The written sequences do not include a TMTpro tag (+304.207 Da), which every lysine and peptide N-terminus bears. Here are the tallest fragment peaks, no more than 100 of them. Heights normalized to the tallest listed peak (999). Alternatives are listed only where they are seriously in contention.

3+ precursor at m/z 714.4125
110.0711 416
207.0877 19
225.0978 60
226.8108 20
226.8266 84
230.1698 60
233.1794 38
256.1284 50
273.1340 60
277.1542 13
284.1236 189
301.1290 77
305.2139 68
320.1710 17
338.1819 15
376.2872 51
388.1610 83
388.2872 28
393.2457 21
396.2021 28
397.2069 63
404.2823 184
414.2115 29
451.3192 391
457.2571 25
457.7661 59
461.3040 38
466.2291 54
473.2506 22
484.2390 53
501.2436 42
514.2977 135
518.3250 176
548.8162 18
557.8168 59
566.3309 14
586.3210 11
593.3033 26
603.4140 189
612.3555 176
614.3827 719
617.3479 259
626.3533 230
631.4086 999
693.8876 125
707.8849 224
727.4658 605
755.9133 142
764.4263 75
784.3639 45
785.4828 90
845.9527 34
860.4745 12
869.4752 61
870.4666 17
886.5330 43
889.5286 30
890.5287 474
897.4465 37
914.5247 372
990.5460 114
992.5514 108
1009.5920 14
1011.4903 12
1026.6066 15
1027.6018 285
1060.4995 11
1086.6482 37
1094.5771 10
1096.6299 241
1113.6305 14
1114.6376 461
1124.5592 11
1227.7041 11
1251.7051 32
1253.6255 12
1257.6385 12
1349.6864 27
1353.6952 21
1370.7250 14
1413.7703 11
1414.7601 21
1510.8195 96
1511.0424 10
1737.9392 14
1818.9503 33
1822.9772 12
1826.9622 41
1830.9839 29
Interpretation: VGGLPGELSHYIYK (secure)
Theoretical neutral mass: 2140.2178 Da
Error: -1.0 ppm
Bond coverage: 13 of 13
Organism: Bdellovibrio bacteriovorus
Fragment assignments: [(110.0711, "imm. H"), (207.0877, "internal-SH-H2O"), (225.0978, "internal-SH"), (273.1340, "internal-HY-CO"), (277.1542, "internal-YI"), (284.1236, "internal-PGE"), (301.1290, "internal-HY"), (305.2139, "tag ion"), (320.1710, "internal-LSH-H2O"), (338.1819, "internal-LSH"), (376.2872, "a1"), (388.1610, "internal-SHY"), (397.2069, "internal-LPGE"), (404.2823, "b1"), (414.2115, "internal-HYI"), (451.3192, "y1"), (461.3040, "b2"), (484.2390, "internal-PGELS"), (501.2436, "internal-LSHY"), (514.2977, "y5++"), (518.3250, "b3"), (557.8168, "y6++"), (603.4140, "a4"), (614.3827, "y2"), (617.3479, "b10-H2O++"), (626.3533, "b10++"), (631.4086, "b4"), (707.8849, "b11++"), (727.4658, "y3"), (755.9133, "y10++"), (764.4263, "b12++"), (785.4828, "b6"), (845.9527, "b13++"), (860.4745, "y13-H2O++"), (869.4752, "y13++"), (886.5330, "a7"), (890.5287, "y4"), (914.5247, "b7"), (1009.5920, "b8-H2O"), (1027.6018, "b8"), (1086.6482, "a9"), (1096.6299, "b9-H2O"), (1114.6376, "b9"), (1227.7041, "y7"), (1251.7051, "b10"), (1413.7703, "y9"), (1414.7601, "b11"), (1510.8195, "y10"), (1737.9392, "y13")]

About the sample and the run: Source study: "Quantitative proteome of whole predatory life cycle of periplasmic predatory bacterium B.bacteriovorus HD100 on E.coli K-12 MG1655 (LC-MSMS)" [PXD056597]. Taxon: Bdellovibrio bacteriovorus HD100. Experimental condition: strain: HD100 and K-12 MG1655; material: cell pellet; genotype: wild type; medium: Ca/HEPES buffer. The digesting enzyme was trypsin. Instrument used: Orbitrap Fusion Lumos.